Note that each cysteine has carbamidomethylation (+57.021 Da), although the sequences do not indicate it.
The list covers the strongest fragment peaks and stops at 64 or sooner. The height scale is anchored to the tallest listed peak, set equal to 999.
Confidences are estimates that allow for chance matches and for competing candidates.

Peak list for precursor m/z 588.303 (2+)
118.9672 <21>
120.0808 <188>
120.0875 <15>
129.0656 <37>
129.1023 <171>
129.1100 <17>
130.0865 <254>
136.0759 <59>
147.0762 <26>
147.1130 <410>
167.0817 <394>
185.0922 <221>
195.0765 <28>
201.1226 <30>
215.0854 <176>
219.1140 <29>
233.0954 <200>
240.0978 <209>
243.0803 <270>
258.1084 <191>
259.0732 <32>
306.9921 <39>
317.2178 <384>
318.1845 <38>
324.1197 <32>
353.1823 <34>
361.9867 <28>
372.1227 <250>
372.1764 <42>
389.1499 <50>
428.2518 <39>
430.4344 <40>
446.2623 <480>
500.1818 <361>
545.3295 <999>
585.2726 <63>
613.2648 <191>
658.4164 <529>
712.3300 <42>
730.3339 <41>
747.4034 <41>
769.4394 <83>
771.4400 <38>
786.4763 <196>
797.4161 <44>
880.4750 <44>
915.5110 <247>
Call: Q[Deamidated]MEQIVEGIK (0.99)
Modified residues: deamidation on Q1 | Chemical formula: C50H86N12O18S | Share of listed intensity explained: 76% | Bonds covered: 7 of 9 | Protein match: Coiled-coil domain-containing protein 93 (CCDC93, Q567U6)
Peaks accounted for: 129.1023 [y1-H2O], 130.0865 [y1-NH3], 147.1130 [y1], 233.0954 [a2], 240.0978 [int EQ-H2O], 243.0803 [b2-H2O], 258.1084 [int EQ], 317.2178 [y3], 372.1227 [b3-H2O], 389.1499 [int MEQ], 428.2518 [y4-H2O], 446.2623 [y4], 500.1818 [b4-H2O], 545.3295 [y5], 613.2648 [b5-H2O], 658.4164 [y6], 712.3300 [b6-H2O], 730.3339 [b6], 769.4394 [y7-NH3], 786.4763 [y7], 915.5110 [y8]

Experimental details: Material from Homo sapiens was analysed. Proteolytic enzyme: trypsin. Fragmented using HCD.